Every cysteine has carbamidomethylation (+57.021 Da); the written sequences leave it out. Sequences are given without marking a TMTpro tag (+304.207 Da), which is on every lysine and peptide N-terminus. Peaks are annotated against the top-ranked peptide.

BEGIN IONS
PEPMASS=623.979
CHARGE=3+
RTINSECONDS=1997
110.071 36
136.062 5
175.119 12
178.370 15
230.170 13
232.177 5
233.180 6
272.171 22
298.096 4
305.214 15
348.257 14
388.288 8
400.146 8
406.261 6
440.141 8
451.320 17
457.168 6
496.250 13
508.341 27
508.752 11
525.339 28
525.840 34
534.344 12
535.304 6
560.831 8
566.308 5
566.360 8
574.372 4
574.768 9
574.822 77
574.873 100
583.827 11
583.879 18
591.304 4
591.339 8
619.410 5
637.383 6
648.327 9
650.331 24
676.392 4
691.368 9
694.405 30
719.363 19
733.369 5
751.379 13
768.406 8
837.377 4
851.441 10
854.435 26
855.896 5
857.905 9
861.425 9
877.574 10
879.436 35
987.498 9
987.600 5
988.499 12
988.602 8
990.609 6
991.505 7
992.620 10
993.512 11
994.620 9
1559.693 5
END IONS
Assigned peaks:
- H immonium, 110.071
- intact tag, 305.214
- b(1)+, 406.261
- y(1)+, 451.320
- y(6)++, 496.250
- y(2)+, 508.341
- b(6)++, 508.752
- b(2)+, 535.304
- y(3)+, 637.383
- b(3)+, 650.331
- y(4)-H2O+, 676.392
- y(4)+, 694.405
- b(4)-H2O+, 733.369
- b(4)+, 751.379
- a(5)+, 851.441
- y(5)+, 854.435
- b(5)-H2O+, 861.425
- b(5)+, 879.436
Proposed peptide: TEDTQHCGEGK (confident)
Modifications: only the fixed ones; Monoisotopic mass: 1868.9184 Da; Matched intensity: 32%; Backbone bonds with an ion: 10 of 10; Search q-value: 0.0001; Protein's organism: Mus musculus; Precursor neutral mass: 1868.915 Da; Residues the ladder does not order: none

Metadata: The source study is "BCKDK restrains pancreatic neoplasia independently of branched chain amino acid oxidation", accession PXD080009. Origin (species): Mus musculus. Pancreas ground under liquid nitrogen, lysed with SDC, S-trap tryptic digestion, TMTpro 16-plex labelling, Fe-NTA phosphopeptide enrichment, nanoLC Orbitrap Fusion Lumos with FAIMS, DDA hrMS2. Conditions of this sample: material: pancreas tissue; extract: phosphopeptide enrichment (Fe-NTA). The protease here was trypsin. Spectra from Orbitrap Fusion Lumos, fragmentation method HCD.